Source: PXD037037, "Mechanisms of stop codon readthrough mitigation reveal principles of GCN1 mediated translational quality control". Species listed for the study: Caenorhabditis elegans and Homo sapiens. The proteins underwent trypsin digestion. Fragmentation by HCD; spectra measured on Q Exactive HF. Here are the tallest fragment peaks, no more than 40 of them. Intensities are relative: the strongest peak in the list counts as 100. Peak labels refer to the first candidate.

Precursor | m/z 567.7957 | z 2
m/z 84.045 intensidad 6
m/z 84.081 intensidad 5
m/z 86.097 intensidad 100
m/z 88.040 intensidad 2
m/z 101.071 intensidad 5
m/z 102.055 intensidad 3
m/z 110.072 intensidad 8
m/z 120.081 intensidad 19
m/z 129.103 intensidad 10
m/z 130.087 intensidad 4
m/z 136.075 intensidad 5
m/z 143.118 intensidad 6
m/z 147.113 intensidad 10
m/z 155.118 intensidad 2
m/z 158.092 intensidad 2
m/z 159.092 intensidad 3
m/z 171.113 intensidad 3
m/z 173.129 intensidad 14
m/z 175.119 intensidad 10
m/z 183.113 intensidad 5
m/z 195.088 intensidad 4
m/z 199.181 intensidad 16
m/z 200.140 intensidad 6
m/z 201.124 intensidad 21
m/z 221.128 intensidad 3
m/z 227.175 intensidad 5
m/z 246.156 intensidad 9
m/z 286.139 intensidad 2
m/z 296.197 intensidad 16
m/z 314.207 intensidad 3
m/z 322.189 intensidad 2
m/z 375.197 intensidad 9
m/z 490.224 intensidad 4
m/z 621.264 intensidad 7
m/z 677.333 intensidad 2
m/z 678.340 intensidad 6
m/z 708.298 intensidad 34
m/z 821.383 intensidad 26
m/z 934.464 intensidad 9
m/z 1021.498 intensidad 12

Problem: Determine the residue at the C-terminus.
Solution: Arginine, symbol R.

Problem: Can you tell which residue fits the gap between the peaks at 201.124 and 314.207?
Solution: The separation is 113.083, consistent with leucine or isoleucine (L/I) at residue mass 113.084.

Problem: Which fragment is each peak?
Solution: {"y1": 175.119, "y2": 246.156, "y3": 375.197, "y4": 490.224, "y5": 621.264, "y6": 708.298, "y7": 821.383, "y8": 934.464, "y9": 1021.498, "b2": 201.124, "b3": 314.207, "y1-NH3": 158.092, "b2-H2O": 183.113, "b3-H2O": 296.197, "a2": 173.129, "internal-II-CO": 199.181, "internal-II": 227.175, "Imm-E-H2O": 84.045, "Imm-L/I": 86.097, "Imm-D": 88.040, "Imm-E": 102.055}

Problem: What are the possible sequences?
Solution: ISIISMDEAR (0.99)

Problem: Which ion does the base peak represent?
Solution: m/z 86.097 corresponds to Imm-L/I, i.e. the immonium ion of leucine or isoleucine.